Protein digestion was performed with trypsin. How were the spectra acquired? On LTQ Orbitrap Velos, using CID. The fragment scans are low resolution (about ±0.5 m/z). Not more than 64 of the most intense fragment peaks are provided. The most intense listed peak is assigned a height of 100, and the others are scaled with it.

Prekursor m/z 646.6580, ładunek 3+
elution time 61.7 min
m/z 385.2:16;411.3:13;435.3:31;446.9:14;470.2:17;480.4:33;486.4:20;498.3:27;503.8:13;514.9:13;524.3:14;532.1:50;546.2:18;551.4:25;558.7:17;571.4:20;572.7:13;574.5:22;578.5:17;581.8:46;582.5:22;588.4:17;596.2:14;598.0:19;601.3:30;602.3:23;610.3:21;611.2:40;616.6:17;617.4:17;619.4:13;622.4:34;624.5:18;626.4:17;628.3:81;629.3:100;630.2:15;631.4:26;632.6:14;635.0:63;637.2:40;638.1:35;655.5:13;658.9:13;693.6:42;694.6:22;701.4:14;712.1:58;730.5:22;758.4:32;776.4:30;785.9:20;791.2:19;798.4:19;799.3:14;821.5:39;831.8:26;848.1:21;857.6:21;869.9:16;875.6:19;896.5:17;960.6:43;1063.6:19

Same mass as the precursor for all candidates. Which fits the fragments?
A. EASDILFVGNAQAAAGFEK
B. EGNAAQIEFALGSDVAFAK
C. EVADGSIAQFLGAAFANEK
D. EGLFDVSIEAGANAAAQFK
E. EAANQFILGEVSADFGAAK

Answer: A (EASDILFVGNAQAAAGFEK).

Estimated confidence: high
Marked peaks:
- 385.2: b4-H2O
- 446.9: y9++
- 480.4: y4
- 498.3: b5-H2O
- 503.8: y10++
- 532.1: y11++
- 551.4: y5
- 581.8: y12++
- 622.4: y6
- 629.3: b6
- 630.2: b6 isotope
- 655.5: y13++
- 658.9: b13++
- 693.6: y7
- 712.1: y14++
- 758.4: b16++
- 776.4: b7
- 821.5: y8
- 875.6: b8
- 1063.6: y11